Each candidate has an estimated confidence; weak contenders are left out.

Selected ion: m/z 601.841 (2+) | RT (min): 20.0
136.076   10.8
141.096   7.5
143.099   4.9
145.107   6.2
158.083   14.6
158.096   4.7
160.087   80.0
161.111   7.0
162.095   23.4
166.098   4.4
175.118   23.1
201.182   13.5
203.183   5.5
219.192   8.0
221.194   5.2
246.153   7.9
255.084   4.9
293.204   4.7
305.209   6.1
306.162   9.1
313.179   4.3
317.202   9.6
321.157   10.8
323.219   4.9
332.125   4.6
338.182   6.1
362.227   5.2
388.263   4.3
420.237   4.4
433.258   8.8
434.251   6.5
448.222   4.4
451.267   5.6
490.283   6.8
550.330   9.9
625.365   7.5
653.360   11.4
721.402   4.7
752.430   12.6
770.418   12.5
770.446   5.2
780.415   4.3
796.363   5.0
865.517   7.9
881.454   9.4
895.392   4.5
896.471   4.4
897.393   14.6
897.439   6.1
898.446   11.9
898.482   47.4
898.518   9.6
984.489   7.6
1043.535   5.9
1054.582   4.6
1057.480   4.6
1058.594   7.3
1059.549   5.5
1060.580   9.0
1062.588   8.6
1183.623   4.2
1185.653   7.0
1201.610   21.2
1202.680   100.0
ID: [iTRAQ8plex]-QGYVIYR
ID confidence: 0.99
Molecular formula: C49[13C]7H87N14[15N]O14 | Protein match: Large ribosomal subunit protein eL15 (Rpl15, Q9CZM2) | Protein positions: 57-63 | Observed mass: 1201.667 Da | Residues whose order the peaks leave open: G2-Y3
Matched peaks:
| m/z | ion |
|---|---|
| 1202.680 | p |
| 175.118 | y1 |
| 752.430 | b4 |
| 770.418 | y6 |
| 653.360 | b3 |
| 136.076 | immonium Y |
| 321.157 | y2-NH3 |
| 550.330 | y4 |
| 433.258 | y3-H2O |
| 865.517 | b5 |
| 625.365 | a3 |
| 338.182 | y2 |
| 451.267 | y3 |

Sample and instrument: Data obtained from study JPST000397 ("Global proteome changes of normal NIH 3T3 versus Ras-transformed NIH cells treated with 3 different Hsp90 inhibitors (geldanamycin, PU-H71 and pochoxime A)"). The sample was taken from Mus musculus. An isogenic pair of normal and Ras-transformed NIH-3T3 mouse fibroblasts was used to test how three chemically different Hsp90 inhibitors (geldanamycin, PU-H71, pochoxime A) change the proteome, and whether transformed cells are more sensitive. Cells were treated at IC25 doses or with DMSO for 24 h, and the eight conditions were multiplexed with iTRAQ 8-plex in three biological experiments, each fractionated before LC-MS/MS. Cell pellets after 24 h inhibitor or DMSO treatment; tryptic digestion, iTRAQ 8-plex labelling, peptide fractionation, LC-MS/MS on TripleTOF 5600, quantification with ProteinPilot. Conditions of this sample: material: cultured fibroblast cells; time: 24 h treatment; medium: DMEM with 10% fetal bovine serum; mixed in run: normal NIH-3T3 and Ras-transformed NIH-3T3 cells treated with vehicle (DMSO), geldanamycin, PU-H71 or pochoxime A. Enzyme: trypsin. Analysis was carried out on TripleTOF 5600.